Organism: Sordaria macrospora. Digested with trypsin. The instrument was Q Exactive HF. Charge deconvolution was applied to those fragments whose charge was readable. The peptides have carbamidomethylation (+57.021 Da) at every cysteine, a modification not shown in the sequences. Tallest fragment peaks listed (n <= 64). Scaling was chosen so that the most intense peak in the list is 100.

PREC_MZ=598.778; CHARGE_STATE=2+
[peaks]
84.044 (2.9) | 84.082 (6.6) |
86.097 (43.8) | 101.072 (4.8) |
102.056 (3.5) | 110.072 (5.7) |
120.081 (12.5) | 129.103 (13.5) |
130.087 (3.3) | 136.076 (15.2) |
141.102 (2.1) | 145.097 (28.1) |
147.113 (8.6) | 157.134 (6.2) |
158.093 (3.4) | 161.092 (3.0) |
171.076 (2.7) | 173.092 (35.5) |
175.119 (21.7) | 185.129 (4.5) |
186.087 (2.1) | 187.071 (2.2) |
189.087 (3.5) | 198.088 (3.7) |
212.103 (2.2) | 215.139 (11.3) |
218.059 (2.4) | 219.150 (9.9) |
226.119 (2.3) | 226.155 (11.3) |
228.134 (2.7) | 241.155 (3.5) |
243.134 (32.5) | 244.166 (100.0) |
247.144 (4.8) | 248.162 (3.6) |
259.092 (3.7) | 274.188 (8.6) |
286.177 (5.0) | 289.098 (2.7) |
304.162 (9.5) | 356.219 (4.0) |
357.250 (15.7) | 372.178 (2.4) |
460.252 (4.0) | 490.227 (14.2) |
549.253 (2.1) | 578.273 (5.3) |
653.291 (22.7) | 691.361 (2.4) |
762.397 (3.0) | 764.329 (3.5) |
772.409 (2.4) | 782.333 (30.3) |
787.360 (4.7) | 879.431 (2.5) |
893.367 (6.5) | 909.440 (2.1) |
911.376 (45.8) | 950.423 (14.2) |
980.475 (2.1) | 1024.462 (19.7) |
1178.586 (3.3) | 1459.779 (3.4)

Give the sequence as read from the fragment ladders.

Given a precursor m/z of 598.778 and a charge of 2+, the neutral mass equals 1195.541 Da.

y ladder, starting at 19.018 for water plus a proton, read from the C-terminus:
y1 175.119: +156.101 = R
y2 304.162: +129.043 = E
y 490.227: +186.065 = a gap (could be W, or A + D, or E + G, in either order)
y 653.291: +163.064 = Y
y 782.333: +129.042 = E
y 911.376: +129.043 = E
y 1024.462: +113.086 = L/I
Beyond the last y ion, up to the whole peptide (MH+): 172.09 = a gap (could be A + T, in either order)

The b series goes from the N-terminus, and its starting value is a proton (1.007):
b2 173.092: +172.085 = a gap (could be A + T, in either order)
b3 286.177: +113.085 = L/I

These steps get as far as [172.085]LEEY[186.065]ER, leaving the gaps open. Any L could be I.

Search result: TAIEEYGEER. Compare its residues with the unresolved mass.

172.085 = TA (calculated 172.085)
186.065 = GE (calculated 186.064)
Calculated mass 1195.536 Da; observed 1195.541 Da.

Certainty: 99%
Identified fragments: 175.119 -> y_1; 304.162 -> y_2; 490.227 -> y_4; 653.291 -> y_5; 782.333 -> y_6; 911.376 -> y_7; 1024.462 -> y_8; 173.092 -> b_2; 286.177 -> b_3; 158.093 -> y_1-NH3; 764.329 -> y_6-H2O; 893.367 -> y_7-H2O; 145.097 -> a_2; 157.134 -> internal-AI-CO; 185.129 -> internal-AI; 187.071 -> internal-GE; 215.139 -> internal-IE-CO; 243.134 -> internal-IE; 259.092 -> internal-EE; 372.178 -> internal-IEE; 84.044 -> immonium E-H2O; 86.097 -> immonium L/I; 102.056 -> immonium E; 136.076 -> immonium Y